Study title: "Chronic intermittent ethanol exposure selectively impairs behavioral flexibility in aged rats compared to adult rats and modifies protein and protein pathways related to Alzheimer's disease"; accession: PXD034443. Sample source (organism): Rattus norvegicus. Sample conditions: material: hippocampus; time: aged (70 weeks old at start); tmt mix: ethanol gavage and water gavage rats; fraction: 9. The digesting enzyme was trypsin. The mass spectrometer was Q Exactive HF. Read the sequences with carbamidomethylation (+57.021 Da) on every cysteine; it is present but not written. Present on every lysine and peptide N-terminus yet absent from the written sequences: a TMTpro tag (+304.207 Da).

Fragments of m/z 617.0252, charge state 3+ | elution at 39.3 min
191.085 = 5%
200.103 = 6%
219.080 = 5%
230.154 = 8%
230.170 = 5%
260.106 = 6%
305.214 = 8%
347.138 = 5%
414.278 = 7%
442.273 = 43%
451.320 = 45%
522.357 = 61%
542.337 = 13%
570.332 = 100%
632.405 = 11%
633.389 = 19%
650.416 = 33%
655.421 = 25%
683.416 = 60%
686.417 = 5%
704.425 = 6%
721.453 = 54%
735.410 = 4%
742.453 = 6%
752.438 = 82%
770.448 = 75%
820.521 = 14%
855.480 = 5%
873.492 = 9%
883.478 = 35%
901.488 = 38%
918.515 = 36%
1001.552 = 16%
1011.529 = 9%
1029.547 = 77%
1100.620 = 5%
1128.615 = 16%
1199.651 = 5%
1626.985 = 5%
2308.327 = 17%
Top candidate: HQISMQVAQAK
Confidence: very high, 99%
Other contenders: n/a
Modified residues: only the fixed ones; Calculated monoisotopic mass: 1848.0537 Da; Precursor mass error: +0.0 ppm; Bonds covered: 10 of 10; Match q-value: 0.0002; Protein match: 1-acyl-sn-glycerol-3-phosphate acyltransferase delta (Agpat4, Q924S1); Protein positions: 185-195; Residues whose order the peaks leave open: none
Fragment ions: [(570.332, "b2"), (752.438, "b4-18"), (1029.547, "b6"), (770.448, "b4"), (522.357, "y2"), (683.416, "b3"), (721.453, "y4"), (451.320, "y1"), (442.273, "b1"), (901.488, "b5"), (883.478, "b5-18"), (650.416, "y3"), (655.421, "a3"), (633.389, "y3-17"), (1128.615, "b7"), (1001.552, "a6"), (820.521, "y5"), (542.337, "a2"), (632.405, "y3-18"), (873.492, "a5"), (1011.529, "b6-18"), (305.214, "cleaved tag"), (414.278, "a1"), (742.453, "a4"), (260.106, "internal MQ"), (200.103, "internal AQ"), (704.425, "y4-17"), (347.138, "internal SMQ"), (191.085, "internal SM-28"), (219.080, "internal SM"), (1199.651, "b8"), (1100.620, "a7")]